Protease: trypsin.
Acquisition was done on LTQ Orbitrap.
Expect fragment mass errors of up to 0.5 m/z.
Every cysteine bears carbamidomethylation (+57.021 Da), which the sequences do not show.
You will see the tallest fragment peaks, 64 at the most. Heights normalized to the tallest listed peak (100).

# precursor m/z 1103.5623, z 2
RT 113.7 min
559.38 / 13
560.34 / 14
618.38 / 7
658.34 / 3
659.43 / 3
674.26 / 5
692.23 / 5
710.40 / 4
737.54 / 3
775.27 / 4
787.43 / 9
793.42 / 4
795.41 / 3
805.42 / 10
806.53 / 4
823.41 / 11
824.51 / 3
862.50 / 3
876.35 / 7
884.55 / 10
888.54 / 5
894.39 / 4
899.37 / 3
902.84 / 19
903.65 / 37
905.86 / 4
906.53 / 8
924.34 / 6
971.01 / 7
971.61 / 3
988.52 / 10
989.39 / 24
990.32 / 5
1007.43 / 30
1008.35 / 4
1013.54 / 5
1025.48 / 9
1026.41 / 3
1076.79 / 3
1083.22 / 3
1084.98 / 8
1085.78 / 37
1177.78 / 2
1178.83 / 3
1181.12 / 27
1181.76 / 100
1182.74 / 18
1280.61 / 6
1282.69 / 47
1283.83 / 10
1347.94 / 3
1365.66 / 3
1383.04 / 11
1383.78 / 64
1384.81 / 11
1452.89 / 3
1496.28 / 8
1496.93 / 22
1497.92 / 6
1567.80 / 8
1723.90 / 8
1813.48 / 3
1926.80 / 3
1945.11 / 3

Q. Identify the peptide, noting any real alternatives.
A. VMYGSTAITTPAEFLNEISR(+6) [near certain]

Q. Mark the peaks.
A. y6 = 737.54, y7 = 884.55, y8 = 1013.54, y10 = 1181.76, y11 = 1282.69, y12 = 1383.78, y13 = 1496.93, y14 = 1567.80, y18^2 = 988.52, b7 = 710.40, b8 = 823.41, b10 = 1025.48, y12-H2O = 1365.66, b8-H2O = 805.42, b9-H2O = 906.53, b10-H2O = 1007.43, a8 = 795.41, b8-H2O iso1 = 806.53, b8 iso1 = 824.51, b10-H2O iso1 = 1008.35, b10 iso1 = 1026.41, y10 iso1 = 1182.74, y11 iso1 = 1283.83, y12 iso1 = 1384.81, y13 iso1 = 1497.92

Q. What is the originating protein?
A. Protein SLY1 (SLY1, P22213), residues 636 to 655.

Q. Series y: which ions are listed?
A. y6, y7, y8, y10, y11, y12, y13, y14 and y18.

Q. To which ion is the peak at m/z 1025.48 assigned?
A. The ion b10 gives the peak at m/z 1025.48; it corresponds to the first 10 residues (VMYGSTAITT), charge 1+.